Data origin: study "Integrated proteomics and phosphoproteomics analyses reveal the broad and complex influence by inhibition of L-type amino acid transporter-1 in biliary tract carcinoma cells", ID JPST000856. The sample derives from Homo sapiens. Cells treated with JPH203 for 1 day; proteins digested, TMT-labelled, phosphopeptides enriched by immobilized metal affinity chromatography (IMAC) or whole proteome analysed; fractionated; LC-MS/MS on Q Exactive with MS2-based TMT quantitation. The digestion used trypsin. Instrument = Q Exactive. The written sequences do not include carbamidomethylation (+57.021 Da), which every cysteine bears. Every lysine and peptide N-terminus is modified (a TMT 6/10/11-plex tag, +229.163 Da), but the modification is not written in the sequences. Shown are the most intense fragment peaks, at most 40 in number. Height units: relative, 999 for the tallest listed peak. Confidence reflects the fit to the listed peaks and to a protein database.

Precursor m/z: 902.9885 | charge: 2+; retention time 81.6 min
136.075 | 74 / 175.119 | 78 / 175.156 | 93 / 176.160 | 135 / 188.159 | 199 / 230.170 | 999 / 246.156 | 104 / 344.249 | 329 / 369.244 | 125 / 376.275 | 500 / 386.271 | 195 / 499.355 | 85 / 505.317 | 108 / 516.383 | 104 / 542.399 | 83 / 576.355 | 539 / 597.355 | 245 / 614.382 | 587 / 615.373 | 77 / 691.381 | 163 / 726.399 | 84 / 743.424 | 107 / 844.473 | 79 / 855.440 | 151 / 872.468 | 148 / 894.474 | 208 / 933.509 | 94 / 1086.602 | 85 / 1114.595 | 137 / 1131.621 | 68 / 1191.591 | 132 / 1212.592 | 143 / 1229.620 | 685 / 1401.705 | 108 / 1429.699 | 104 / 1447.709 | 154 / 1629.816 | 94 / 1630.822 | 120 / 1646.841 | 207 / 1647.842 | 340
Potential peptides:
* RLDEELEDAEK 0.99
Modified residues: only the fixed ones | Elemental formula: C71[13C]8H131N17[15N]2O28 | Intensity explained: 70% | Protein: 26S proteasome non-ATPase regulatory subunit 6 (PSMD6, Q15008) | Organism: Homo sapiens
Assigned peaks: 376.275 [y1] | 505.317 [y2] | 576.355 [y3] | 691.381 [y4] | 933.509 [y6] | 1191.591 [y8] | 386.271 [b1] | 499.355 [b2] | 614.382 [b3] | 743.424 [b4] | 872.468 [b5] | 1114.595 [b7] | 1229.620 [b8] | 1429.699 [b10] | 1401.705 [y10-18] | 597.355 [b3-17] | 726.399 [b4-17] | 855.440 [b5-17] | 1212.592 [b8-17] | 844.473 [a5] | 1086.602 [a7] | 894.474 [precursor-17^2] | 230.170 [intact tag]